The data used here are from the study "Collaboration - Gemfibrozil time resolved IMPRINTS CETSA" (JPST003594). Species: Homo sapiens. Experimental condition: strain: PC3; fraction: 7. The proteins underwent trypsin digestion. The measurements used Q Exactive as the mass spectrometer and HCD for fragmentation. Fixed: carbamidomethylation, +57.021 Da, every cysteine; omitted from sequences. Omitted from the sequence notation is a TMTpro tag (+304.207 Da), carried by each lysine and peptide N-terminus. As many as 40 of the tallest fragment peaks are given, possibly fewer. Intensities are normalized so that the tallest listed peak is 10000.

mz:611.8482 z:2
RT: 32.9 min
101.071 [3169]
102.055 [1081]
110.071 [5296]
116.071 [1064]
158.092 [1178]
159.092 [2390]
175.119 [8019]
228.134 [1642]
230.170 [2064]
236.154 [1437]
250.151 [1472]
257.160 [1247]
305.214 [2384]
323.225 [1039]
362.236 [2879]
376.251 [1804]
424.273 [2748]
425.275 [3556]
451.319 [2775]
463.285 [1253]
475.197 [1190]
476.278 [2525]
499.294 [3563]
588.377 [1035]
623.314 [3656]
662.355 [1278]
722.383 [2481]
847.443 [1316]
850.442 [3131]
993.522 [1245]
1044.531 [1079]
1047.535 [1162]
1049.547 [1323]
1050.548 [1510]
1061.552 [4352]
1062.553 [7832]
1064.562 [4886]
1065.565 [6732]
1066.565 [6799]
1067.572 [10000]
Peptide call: ASCVQVVR
Assignment confidence: near certain
Elemental formula: C45[13C]7H92N14[15N]2O15S | Calculated monoisotopic mass: 1221.6824 Da | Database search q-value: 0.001 | Protein: Pre-mRNA-processing factor 19 (PRPF19, Q9UMS4) | Taxon: Homo sapiens | Neutral mass: 1221.682 Da | Specificity: one end was not made by the enzyme
Assigned peaks: 101.071: immonium Q, 158.092: y1-NH3+, 175.119: y1+, 257.160: y2-NH3+, 305.214: intact tag, 376.251: b1+, 463.285: b2+, 475.197: internal-SCVQ, 623.314: b3+, 722.383: b4+, 847.443: y7+, 850.442: b5+